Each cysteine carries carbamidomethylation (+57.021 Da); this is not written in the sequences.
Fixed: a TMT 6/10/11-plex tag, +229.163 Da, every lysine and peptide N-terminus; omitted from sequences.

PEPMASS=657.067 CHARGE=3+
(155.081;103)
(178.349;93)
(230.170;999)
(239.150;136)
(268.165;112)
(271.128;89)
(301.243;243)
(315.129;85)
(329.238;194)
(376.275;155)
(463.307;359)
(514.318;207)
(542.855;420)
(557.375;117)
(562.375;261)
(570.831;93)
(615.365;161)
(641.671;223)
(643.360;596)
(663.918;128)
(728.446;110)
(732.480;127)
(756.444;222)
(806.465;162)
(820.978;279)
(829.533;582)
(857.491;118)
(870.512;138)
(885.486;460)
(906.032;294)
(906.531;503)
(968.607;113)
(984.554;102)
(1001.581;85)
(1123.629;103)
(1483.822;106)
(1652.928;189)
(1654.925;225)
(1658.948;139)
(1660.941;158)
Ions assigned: 376.275 is y1 +K; 463.307 is y2 +S; 562.375 is y3 +V; 732.480 is y5 +GI; 829.533 is y6 +P; 542.855 is y8²⁺ +VR; 663.918 is y10²⁺ +IE; 728.446 is y11²⁺ +E; 820.978 is y13²⁺ +GQ; 329.238 is b1 +V; 514.318 is b3 +GQ; 643.360 is b4 +E; 756.444 is b5 +I; 885.486 is b6 +E; 984.554 is b7 +V; 570.831 is b8²⁺ +R; 968.607 is y7-NH3; 1123.629 is b8-NH3; 301.243 is a1; 615.365 is a4; 857.491 is a6; 155.081 is internal-PG; 268.165 is internal-PGI; 315.129 is internal-GQE; 230.170 is cleaved tag
Match: VGQEIEVRPGIVSK
Probability: 99%
Not ruled out: none in contention
Molecular formula: C82[13C]8H155N21[15N]2O25
Cleavages seen: 11 of 13
Order taken from the database: G2-Q3, G10-I11

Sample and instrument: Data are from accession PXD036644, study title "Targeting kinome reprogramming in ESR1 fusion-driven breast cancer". Species listed for the study: Homo sapiens and Mus musculus. The sample: material: patient-derived xenograft tumor; clinical group: ER-positive breast cancer; fraction: 05. Digestion protease: trypsin. Acquired on LTQ Orbitrap with HCD.